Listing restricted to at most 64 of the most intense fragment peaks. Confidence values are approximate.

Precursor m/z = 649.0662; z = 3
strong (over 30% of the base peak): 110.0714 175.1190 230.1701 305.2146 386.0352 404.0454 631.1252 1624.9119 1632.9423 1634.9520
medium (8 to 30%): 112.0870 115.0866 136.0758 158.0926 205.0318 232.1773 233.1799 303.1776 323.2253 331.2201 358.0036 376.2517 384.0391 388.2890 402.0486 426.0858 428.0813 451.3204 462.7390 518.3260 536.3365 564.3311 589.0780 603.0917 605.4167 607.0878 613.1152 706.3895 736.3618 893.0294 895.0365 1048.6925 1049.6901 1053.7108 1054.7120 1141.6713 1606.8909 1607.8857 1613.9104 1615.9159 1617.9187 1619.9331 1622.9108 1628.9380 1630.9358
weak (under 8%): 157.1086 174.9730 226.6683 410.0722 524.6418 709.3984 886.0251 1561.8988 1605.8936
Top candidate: [TMTpro]-ANMDGLK[TMTpro]K[TMTpro]R (strong)
Precursor mass error: +0.4 ppm | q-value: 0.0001 | From protein: Signal recognition particle 14 kDa protein (SRP14, P37108) | Observed mass: 1944.177 Da | Order not fixed by the main ion series: N2-D4, G5-K8
Fragment matches: immonium R-NH3 (112.09), y1-H2O (157.11), y1-NH3 (158.09), y1 (175.12), intact tag (305.21), b1 (376.25), y5++ (605.42), b4 (736.36)

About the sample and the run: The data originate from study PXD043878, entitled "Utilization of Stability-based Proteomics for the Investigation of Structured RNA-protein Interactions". The biological material was derived from Homo sapiens. Conditions of this sample: strain: LNCaP; material: nuclear lysate. Protease for the digest: trypsin. Instrument and fragmentation method: Orbitrap Exploris 480, HCD.